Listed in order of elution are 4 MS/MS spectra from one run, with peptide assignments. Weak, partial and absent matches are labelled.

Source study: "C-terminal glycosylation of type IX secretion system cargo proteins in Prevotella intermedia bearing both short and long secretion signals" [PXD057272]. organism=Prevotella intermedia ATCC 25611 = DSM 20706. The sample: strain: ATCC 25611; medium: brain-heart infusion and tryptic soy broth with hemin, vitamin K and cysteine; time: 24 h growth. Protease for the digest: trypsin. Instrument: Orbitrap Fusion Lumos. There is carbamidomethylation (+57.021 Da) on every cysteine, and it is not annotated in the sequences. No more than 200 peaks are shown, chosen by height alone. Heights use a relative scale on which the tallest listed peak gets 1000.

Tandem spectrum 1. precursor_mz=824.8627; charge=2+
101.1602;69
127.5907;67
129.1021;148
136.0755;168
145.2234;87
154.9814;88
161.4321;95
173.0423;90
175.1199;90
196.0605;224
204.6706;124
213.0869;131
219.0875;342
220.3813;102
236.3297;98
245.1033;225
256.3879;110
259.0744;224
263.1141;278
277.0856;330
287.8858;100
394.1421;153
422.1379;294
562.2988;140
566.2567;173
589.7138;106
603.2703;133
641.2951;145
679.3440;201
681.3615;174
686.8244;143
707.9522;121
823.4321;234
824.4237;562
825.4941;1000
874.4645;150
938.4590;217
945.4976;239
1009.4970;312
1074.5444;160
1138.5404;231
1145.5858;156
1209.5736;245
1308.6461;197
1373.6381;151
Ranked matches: {"EM[Oxidation]YAEADAATM[Oxidation]SAKK": "90%"}
What each peak is:
m/z 681.3615: y6
m/z 938.4590: y9
m/z 1009.4970: y10
m/z 1138.5404: y11
m/z 1209.5736: y12
m/z 686.8244: y13^2+
m/z 277.0856: b2
m/z 129.1021: y1-18
m/z 562.2988: y5-18
m/z 874.4645: y9-64
m/z 945.4976: y10-64
m/z 1074.5444: y11-64
m/z 1145.5858: y12-64
m/z 1308.6461: y13-64
m/z 213.0869: b2-64
m/z 259.0744: b2-18
m/z 422.1379: b3-18
m/z 136.0755: immonium Y

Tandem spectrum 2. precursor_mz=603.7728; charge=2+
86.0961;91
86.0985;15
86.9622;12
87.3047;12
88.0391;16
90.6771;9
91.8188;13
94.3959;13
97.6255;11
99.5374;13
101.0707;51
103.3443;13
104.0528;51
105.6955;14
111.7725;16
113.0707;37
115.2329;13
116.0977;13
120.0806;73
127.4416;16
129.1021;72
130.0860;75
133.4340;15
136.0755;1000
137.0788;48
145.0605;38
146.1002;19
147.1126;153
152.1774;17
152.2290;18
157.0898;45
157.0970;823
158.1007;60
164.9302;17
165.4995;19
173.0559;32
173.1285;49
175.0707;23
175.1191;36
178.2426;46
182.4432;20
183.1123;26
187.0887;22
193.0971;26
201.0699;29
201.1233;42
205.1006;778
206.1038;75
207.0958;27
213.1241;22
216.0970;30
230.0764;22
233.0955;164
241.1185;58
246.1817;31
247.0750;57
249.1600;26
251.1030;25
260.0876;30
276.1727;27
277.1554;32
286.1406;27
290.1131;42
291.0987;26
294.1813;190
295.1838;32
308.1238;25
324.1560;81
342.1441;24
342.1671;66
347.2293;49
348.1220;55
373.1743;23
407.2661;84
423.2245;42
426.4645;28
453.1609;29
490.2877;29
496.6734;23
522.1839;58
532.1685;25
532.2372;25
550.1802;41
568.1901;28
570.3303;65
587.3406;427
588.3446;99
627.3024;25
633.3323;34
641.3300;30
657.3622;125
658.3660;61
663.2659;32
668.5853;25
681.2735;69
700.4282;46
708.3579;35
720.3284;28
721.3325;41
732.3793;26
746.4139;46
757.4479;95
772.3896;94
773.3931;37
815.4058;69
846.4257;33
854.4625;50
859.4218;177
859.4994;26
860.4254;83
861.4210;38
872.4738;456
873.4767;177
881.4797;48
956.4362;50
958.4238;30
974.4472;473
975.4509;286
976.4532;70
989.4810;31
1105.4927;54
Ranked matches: {"TMDSDSYLFK": "99%"}
What each peak is:
m/z 147.1126: y1
m/z 294.1813: y2
m/z 407.2661: y3
m/z 570.3303: y4
m/z 657.3622: y5
m/z 772.3896: y6
m/z 859.4218: y7
m/z 974.4472: y8
m/z 1105.4927: y9
m/z 233.0955: b2
m/z 348.1220: b3
m/z 550.1802: b5
m/z 129.1021: y1-18
m/z 130.0860: y1-17
m/z 276.1727: y2-18
m/z 277.1554: y2-17
m/z 956.4362: y8-18
m/z 532.1685: b5-18
m/z 205.1006: a2
m/z 522.1839: a5
m/z 247.0750: int MD
m/z 251.1030: int SY
m/z 453.1609: int SDSY
m/z 86.0961: immonium L/I
m/z 88.0391: immonium D
m/z 104.0528: immonium M
m/z 120.0806: immonium F
m/z 136.0755: immonium Y
m/z 137.0788: immonium Y isotope
m/z 206.1038: a2 isotope
m/z 295.1838: y2 isotope
m/z 658.3660: y5 isotope
m/z 773.3931: y6 isotope
m/z 860.4254: y7 isotope
m/z 861.4210: y7 2nd isotope
m/z 975.4509: y8 isotope
m/z 976.4532: y8 2nd isotope

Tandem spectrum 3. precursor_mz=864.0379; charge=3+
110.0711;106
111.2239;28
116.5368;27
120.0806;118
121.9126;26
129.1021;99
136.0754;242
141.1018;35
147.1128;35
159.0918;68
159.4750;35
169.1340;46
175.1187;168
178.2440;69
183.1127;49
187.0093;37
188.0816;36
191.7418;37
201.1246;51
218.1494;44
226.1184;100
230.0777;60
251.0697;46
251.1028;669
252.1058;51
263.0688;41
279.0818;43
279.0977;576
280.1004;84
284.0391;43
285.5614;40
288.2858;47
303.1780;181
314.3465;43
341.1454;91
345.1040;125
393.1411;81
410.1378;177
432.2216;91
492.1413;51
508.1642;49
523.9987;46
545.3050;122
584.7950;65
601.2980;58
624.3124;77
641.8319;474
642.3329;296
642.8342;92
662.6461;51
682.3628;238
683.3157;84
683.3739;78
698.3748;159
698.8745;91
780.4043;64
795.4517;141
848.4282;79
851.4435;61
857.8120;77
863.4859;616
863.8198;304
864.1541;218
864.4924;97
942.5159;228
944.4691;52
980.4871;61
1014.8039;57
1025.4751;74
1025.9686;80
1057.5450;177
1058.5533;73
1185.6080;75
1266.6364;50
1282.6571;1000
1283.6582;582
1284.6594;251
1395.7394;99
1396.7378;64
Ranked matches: {"DYMMM[Oxidation]DNDYLPQDFLHLEQR": "95%"}
What each peak is:
m/z 175.1187: y1
m/z 303.1780: y2
m/z 432.2216: y3
m/z 545.3050: y4
m/z 682.3628: y5
m/z 795.4517: y6
m/z 942.5159: y7
m/z 1057.5450: y8
m/z 1185.6080: y9
m/z 1282.6571: y10
m/z 641.8319: y10^2+
m/z 1395.7394: y11
m/z 698.3748: y11^2+
m/z 1025.4751: y16^2+
m/z 279.0977: b2
m/z 410.1378: b3
m/z 584.7950: y9-17^2+
m/z 251.1028: a2
m/z 226.1184: int PQ
m/z 230.0777: int DN
m/z 263.0688: int M[Oxidation]D
m/z 279.0818: int MM[Oxidation]
m/z 341.1454: int PQD
m/z 345.1040: int DND
m/z 393.1411: int NDY
m/z 492.1413: int M[Oxidation]DND
m/z 601.2980: int PQDFL
m/z 110.0711: immonium H
m/z 120.0806: immonium F
m/z 136.0754: immonium Y
m/z 252.1058: a2 isotope
m/z 280.1004: b2 isotope
m/z 642.3329: y10^2+ isotope
m/z 642.8342: y10^2+ 2nd isotope
m/z 698.8745: y11^2+ isotope
m/z 1025.9686: y16^2+ isotope
m/z 1058.5533: y8 isotope
m/z 1283.6582: y10 isotope
m/z 1284.6594: y10 2nd isotope
m/z 1396.7378: y11 isotope

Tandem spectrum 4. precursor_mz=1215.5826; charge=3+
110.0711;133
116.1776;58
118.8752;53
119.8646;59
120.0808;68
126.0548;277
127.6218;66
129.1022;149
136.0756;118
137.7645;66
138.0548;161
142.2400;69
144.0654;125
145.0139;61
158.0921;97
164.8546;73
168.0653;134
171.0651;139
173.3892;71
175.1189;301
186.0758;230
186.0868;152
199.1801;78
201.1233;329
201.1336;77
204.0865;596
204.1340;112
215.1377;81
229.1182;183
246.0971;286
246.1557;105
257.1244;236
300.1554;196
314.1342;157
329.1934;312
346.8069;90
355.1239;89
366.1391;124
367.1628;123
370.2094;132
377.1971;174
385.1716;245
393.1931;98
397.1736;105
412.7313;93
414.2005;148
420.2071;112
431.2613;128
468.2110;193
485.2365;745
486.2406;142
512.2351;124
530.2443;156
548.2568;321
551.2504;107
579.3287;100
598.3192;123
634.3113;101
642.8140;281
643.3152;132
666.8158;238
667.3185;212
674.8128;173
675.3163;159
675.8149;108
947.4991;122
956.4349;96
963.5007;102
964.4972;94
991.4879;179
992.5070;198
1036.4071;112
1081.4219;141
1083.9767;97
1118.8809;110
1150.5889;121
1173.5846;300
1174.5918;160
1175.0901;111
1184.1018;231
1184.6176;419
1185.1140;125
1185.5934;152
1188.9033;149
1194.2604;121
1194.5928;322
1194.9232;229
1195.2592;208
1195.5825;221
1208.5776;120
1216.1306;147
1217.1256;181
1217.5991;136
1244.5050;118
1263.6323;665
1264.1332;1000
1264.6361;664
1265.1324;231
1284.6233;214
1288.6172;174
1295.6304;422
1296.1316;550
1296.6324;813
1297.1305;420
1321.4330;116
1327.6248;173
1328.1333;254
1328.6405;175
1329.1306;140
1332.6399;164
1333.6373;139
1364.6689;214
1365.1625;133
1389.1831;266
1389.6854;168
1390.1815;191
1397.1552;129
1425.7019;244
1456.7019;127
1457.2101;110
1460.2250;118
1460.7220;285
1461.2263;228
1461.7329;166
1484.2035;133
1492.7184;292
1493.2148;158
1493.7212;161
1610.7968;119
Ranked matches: {"DIANAIAANHPEAYLM[Oxidation]M[Oxidation]LLIDERPEEVTDMAR": "60%", "DIANAIAANHPEAYLM[Oxidation]MLLIDERPEEVTDM[Oxidation]AR": "15%", "DIANAIAANHPEAYLMM[Oxidation]LLIDERPEEVTDM[Oxidation]AR": "15%"}
What each peak is for the first candidate:
m/z 175.1189: y1
m/z 246.1557: y2
m/z 377.1971: y3
m/z 1332.6399: y11
m/z 666.8158: y11^2+
m/z 1327.6248: y22^2+
m/z 229.1182: b2
m/z 300.1554: b3
m/z 414.2005: b4
m/z 485.2365: b5
m/z 598.3192: b6
m/z 991.4879: b10
m/z 1217.5991: b12
m/z 1288.6172: b13
m/z 158.0921: y1-17
m/z 1295.6304: y22-64^2+
m/z 397.1736: b4-17
m/z 468.2110: b5-17
m/z 201.1233: a2
m/z 963.5007: a10
m/z 257.1244: int ANA
m/z 370.2094: int IANA
m/z 110.0711: immonium H
m/z 136.0756: immonium Y
m/z 486.2406: b5 isotope
m/z 667.3185: y11^2+ isotope
m/z 964.4972: a10 isotope
m/z 1296.1316: y22-64^2+ isotope
m/z 1296.6324: y22-64^2+ 2nd isotope
m/z 1297.1305: y22-64^2+ 3rd isotope
m/z 1328.1333: y22^2+ isotope
m/z 1328.6405: y22^2+ 2nd isotope
m/z 1329.1306: y22^2+ 3rd isotope
m/z 1333.6373: y11 isotope